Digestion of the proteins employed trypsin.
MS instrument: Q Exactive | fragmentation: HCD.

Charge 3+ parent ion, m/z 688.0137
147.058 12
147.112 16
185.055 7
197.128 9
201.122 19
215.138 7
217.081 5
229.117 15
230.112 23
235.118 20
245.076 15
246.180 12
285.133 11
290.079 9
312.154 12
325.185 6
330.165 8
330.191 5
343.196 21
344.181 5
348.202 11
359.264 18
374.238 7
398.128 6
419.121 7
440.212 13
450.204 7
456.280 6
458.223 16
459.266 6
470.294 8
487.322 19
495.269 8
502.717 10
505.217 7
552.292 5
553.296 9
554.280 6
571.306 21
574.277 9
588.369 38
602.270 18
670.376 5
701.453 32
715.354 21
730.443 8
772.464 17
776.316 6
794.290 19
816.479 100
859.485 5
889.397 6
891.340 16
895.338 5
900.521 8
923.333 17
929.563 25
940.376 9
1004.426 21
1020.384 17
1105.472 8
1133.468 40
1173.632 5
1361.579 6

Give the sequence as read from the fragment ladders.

A neutral mass of 2061.019 Da follows from the precursor at m/z 688.0137 with charge 3+.

y ions, from the C-terminus, starting at water plus a proton (19.018):
y1 147.112: +128.094 = K
y2 246.180: +99.068 = V
y3 359.264: +113.084 = L/I
y4 487.322: +128.058 = Q
y5 588.369: +101.047 = T
y6 701.453: +113.084 = L/I
y7 816.479: +115.026 = D
y8 929.563: +113.084 = L/I
y10 1173.632: +244.069 = maybe D + E, or M(+15.99) + P; order not shown
Last y ion to MH+: 888.39 = an open gap

The b series is read from the N-terminus and starts from a proton (1.007):
b ion 348.202: +347.195 = an open gap
b ion 495.269: +147.067 = F
b ion 552.292: +57.023 = G
b ion 715.354: +163.062 = Y
b ion 889.397: +174.043 = an open gap
b ion 1004.426: +115.029 = D
b ion 1133.468: +129.042 = E
b ion 1361.579: +228.111 = maybe D + L/I, or E + V, or M + P; order not shown

Result: <gap 347.195>FGY<gap 174.043>DELDLTQLVK, incomplete where a mass is shown. L stands for leucine or isoleucine, which have the same mass.

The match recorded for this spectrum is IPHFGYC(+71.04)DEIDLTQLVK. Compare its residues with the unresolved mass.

- IPH: calculated 347.196, observed 347.195
- C(+71.04): calculated 174.046, observed 174.043
The whole peptide comes to 2061.024 Da, against 2061.019 measured.

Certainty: 90%
Peaks accounted for:
| m/z | ion |
|---|---|
| 147.112 | y1 |
| 246.180 | y2 |
| 359.264 | y3 |
| 487.322 | y4 |
| 588.369 | y5 |
| 701.453 | y6 |
| 816.479 | y7 |
| 929.563 | y8 |
| 1173.632 | y10 |
| 348.202 | b3 |
| 495.269 | b4 |
| 552.292 | b5 |
| 715.354 | b6 |
| 889.397 | b7 |
| 1004.426 | b8 |
| 502.717 | b8^2 |
| 1133.468 | b9 |
| 1361.579 | b11 |
| 470.294 | y4-17 |
| 456.280 | y8-18^2 |
| 330.191 | b3-18 |
| 1105.472 | a9 |
| 197.128 | int(LT-18) |
| 201.122 | int(ID-28) |
| 215.138 | int(LT) |
| 217.081 | int(DE-28) |
| 229.117 | int(ID) |
| 230.112 | int(TQ) |
| 235.118 | int(PH) |
| 245.076 | int(DE) |
| 285.133 | int(HF) |
| 290.079 | int(C(+71.04)D) |
| 312.154 | int(DLT-18) |
| 325.185 | int(LTQ-18) |
| 330.165 | int(DLT) |
| 343.196 | int(LTQ) |
| 419.121 | int(C(+71.04)DE) |
| 458.223 | int(DLTQ) |
| 505.217 | int(HFGY) |
| 602.270 | int(PHFGY) |
| 776.316 | int(PHFGYC(+71.04)) |